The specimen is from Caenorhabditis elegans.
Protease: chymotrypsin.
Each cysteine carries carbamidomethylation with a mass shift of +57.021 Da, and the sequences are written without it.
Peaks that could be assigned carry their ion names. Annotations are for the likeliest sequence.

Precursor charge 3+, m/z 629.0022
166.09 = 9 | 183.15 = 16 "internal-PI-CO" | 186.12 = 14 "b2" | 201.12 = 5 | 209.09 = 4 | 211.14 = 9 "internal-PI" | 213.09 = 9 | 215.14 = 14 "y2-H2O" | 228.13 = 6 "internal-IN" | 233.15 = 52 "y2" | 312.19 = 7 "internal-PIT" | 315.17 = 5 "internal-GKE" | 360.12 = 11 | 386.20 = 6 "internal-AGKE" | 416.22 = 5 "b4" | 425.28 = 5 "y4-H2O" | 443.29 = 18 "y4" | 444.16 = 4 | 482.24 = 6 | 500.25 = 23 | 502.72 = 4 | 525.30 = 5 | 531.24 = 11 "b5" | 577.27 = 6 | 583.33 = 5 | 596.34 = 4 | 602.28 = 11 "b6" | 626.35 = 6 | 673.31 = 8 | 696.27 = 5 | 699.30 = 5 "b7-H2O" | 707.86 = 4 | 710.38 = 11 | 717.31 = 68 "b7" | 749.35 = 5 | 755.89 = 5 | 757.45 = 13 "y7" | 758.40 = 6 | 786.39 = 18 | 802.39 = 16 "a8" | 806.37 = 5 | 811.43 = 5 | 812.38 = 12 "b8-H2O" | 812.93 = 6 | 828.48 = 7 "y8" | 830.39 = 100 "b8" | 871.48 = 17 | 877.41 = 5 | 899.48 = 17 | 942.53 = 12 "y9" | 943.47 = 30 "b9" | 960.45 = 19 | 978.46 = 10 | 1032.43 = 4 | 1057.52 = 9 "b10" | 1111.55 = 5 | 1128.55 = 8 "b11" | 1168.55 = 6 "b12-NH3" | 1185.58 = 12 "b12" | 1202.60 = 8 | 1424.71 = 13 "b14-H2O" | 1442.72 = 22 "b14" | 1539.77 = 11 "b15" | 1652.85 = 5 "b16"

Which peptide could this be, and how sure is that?
KGTEDADLINAGKEPITL
Match confidence: high, 99%

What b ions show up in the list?
b2, b4, b5, b6, b7, b8, b9, b10, b11, b12, b14, b15 and b16.

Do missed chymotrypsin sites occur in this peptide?
The count is 1, after L8.

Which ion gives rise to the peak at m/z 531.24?
m/z 531.24 is b5: the first 5 residues (KGTED), charge 1+.